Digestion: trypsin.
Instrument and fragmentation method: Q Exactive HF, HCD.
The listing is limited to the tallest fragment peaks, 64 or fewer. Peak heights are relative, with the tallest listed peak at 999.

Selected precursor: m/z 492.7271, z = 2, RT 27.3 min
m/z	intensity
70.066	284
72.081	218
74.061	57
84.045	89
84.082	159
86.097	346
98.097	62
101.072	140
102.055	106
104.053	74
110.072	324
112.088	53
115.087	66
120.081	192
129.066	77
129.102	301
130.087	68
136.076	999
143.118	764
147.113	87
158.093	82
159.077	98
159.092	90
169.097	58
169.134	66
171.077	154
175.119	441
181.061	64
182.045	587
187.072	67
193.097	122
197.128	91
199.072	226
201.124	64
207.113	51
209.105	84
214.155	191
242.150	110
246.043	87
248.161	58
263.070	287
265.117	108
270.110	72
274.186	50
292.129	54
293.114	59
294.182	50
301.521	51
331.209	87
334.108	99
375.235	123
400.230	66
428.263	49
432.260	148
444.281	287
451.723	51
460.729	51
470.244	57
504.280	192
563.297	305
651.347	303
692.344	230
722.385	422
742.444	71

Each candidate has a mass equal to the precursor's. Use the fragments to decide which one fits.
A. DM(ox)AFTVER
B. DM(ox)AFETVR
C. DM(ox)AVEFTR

B, sequence DM(ox)AFETVR.

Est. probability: 0.99
Ion assignments:
- immonium V, 72.081
- immonium T, 74.061
- immonium E-H2O, 84.045
- immonium E, 102.055
- immonium M, 104.053
- immonium R-NH3, 112.088
- immonium F, 120.081
- y1-NH3, 158.093
- y1, 175.119
- b2-CH4SO, 199.072
- b2, 263.070
- b3-CH4SO, 270.110
- y2, 274.186
- b3, 334.108
- y3, 375.235
- p-CH4SO^2+, 460.729
- y4, 504.280
- y5, 651.347
- y6, 722.385